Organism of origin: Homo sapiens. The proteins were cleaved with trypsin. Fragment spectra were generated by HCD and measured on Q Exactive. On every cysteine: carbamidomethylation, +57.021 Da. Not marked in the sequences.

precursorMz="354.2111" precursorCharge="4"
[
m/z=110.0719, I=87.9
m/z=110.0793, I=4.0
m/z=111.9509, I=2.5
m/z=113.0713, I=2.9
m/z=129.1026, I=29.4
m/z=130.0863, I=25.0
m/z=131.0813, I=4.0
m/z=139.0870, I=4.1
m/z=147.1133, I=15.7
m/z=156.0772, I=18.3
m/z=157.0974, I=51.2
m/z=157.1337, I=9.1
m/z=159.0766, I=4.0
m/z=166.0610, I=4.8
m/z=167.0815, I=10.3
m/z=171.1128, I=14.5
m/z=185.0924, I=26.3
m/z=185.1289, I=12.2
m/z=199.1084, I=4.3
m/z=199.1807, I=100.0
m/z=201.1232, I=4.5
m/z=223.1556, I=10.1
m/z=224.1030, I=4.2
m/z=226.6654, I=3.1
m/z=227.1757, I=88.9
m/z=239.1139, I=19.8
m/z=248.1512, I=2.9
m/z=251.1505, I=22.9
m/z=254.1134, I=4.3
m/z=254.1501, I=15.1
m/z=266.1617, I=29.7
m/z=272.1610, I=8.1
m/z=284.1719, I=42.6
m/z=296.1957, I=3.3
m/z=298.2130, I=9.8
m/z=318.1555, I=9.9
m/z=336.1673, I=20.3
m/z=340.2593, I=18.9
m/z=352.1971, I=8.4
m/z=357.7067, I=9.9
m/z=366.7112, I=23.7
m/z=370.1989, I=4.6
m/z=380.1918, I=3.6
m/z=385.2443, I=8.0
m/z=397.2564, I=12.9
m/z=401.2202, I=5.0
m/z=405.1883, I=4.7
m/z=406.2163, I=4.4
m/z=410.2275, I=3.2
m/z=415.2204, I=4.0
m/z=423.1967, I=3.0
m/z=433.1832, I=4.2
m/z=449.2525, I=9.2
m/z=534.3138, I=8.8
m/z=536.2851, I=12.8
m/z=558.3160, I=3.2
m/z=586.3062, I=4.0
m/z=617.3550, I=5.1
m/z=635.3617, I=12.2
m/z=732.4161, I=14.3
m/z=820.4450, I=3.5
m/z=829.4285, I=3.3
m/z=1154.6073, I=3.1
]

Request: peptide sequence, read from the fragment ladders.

With a charge of 4+, the precursor at m/z 354.2111 amounts to 1412.815 Da as a neutral molecule.

In the y series, reading runs from the C-terminus and begins at water plus a proton (19.018):
y1 147.1133: +128.0955 = K
y2 284.1719: +137.0586 = H
y3 397.2564: +113.0845 = L/I
y4 534.3138: +137.0574 = H
y5 635.3617: +101.0479 = T
y6 732.4161: +97.0544 = P
Subtract the last y ion from the whole peptide (MH+): 681.41 = a gap, not read here

For the b series, read from the N-terminus and start from a proton (1.007):
b2 227.1757: +226.1684 = maybe L/I + L/I
b3 340.2593: +113.0836 = L/I

Between the cleavages of b 340.2593 and y 732.4161, by the precursor mass: 342.15 = a gap, not read here

What the steps support is {226.1684}L{342.15}PTHLHK; they leave the rest open. L stands for leucine or isoleucine, which have the same mass.

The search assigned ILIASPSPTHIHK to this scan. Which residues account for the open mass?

226.1684 Da is IL, whose residues add up to 226.168.
342.15 Da is ASPS, whose residues add up to 342.154.
The peptide's calculated mass is 1412.814 Da.

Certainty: 0.99
Identified fragments: a2 = 199.1807; b2 = 227.1757; Imm-H = 110.0719; int(SP-CO) = 157.0974; y2 = 284.1719; y2-H2O = 266.1617; y1-H2O = 129.1026; int(SP) = 185.0924; y1-NH3 = 130.0863; y6++ = 366.7112; int(HI) = 251.1505; int(PTH) = 336.1673; int(TH) = 239.1139; b3 = 340.2593; y1 = 147.1133; int(IAS-H2O) = 254.1501; int(PT-CO) = 171.1128; y6 = 732.4161; y3 = 397.2564; y5 = 635.3617; int(IA) = 185.1289; int(SP-H2O) = 167.0815; int(HI-CO) = 223.1556; int(PTH-H2O) = 318.1555; y6-H2O++ = 357.7067; int(LIA) = 298.2130; int(PTHI) = 449.2525; int(IA-CO) = 157.1337; y4 = 534.3138; int(THI) = 352.1971; int(IAS) = 272.1610; int(LIAS) = 385.2443; y5-H2O = 617.3550; y7-H2O++ = 401.2202; int(PT) = 199.1084; int(PTHIH) = 586.3062; int(AS-CO) = 131.0813; int(AS) = 159.0766; y7++ = 410.2275; int(SPTH) = 423.1967